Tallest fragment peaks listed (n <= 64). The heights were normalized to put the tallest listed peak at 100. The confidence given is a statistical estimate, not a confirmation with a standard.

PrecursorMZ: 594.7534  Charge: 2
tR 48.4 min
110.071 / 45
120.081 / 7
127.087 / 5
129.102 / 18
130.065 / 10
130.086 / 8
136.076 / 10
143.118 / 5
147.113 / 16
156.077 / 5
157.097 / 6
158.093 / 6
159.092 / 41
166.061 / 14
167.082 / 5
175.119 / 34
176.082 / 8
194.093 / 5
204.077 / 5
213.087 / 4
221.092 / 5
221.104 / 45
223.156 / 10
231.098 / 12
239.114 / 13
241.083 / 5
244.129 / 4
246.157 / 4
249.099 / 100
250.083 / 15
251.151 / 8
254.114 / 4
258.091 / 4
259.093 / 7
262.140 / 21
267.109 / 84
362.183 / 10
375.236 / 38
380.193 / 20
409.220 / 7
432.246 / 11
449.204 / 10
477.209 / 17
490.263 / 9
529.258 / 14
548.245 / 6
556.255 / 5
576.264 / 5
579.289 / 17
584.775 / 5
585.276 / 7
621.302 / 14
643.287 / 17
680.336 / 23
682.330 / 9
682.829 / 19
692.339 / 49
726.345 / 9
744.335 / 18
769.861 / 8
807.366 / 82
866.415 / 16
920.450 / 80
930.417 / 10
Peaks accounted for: 175.12: y1 +R | 246.16: y2 +A | 409.22: y3 +Y | 556.26: y4 +M[Oxidation] | 643.29: y5 +S | 744.34: y6 +T | 930.42: y7 +W | 259.09: b2 +EE | 158.09: y1-NH3 | 579.29: y5-CH4SO | 680.34: y6-CH4SO | 866.42: y7-CH4SO | 241.08: b2-H2O | 231.10: a2 | 136.08: immonium Y | 159.09: immonium W
Likeliest peptide: EEWTSM[Oxidation]YAR
Confidence: confident
Modifications: oxidation on M6
Monoisotopic mass: 1187.4917 Da
Mass error: +0.4 ppm
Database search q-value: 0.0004
From protein: Rubrerythrin family protein (GQ588_04790, A0A857DHP0)
Protein positions: 83-91
Species: Dehalobacter restrictus
Apparently also in the isolation window: EHLDAMDSLR/2 at m/z 593.78, with 267.11: b2 | 375.24: y3 | 380.19: b3 | 490.26: y4 | 621.30: y5 | 692.34: y6 | 807.37: y7 | 920.45: y8

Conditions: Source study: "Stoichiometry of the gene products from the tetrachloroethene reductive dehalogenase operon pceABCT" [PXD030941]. This sample is of Dehalobacter restrictus origin. Proteins were subjected to digestion with trypsin. How were the spectra acquired? On Orbitrap Exploris 480, using HCD.